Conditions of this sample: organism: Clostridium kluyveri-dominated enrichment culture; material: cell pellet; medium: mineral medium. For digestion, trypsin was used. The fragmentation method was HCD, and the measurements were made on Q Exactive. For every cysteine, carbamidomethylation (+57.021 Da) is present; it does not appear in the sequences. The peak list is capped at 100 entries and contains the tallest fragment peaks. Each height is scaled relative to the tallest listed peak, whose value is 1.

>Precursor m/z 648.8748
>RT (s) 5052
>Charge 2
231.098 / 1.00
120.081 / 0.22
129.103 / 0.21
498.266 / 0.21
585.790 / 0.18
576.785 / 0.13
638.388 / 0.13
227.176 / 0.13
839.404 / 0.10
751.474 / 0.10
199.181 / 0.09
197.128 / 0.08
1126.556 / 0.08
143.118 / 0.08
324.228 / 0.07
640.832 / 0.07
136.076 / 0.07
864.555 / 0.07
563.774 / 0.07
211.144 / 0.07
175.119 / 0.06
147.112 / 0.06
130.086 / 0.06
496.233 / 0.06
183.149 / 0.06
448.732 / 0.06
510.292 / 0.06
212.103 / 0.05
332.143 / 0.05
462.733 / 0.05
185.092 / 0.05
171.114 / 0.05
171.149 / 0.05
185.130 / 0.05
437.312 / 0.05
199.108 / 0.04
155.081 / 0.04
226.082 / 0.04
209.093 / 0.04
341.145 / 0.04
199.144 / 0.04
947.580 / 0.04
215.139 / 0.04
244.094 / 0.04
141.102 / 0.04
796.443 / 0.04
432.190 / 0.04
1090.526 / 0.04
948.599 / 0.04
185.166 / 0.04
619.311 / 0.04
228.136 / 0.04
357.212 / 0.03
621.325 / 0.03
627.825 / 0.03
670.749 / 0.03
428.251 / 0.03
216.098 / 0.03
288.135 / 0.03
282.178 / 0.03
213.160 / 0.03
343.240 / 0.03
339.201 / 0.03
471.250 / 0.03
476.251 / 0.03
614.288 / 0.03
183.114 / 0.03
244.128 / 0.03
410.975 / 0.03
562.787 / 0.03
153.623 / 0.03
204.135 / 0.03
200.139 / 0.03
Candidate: KLDAPILLTTPD
Match confidence: confident
Alternatives: none
Calculated monoisotopic mass: 1295.7337 Da; Precursor mass error: +1.1 ppm; Explained intensity: 30%; Backbone bonds with an ion: 7 of 11; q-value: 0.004; Precursor neutral mass: 1295.735 Da; Peptide ends: one end was not made by the enzyme
Fragment assignments:
y2 231.098
internal PIL 324.228
y3 332.143
b3-H2O 339.201
b3 357.212
b4 428.251
internal PILL 437.312
b6 638.388
b7 751.474
b8 864.555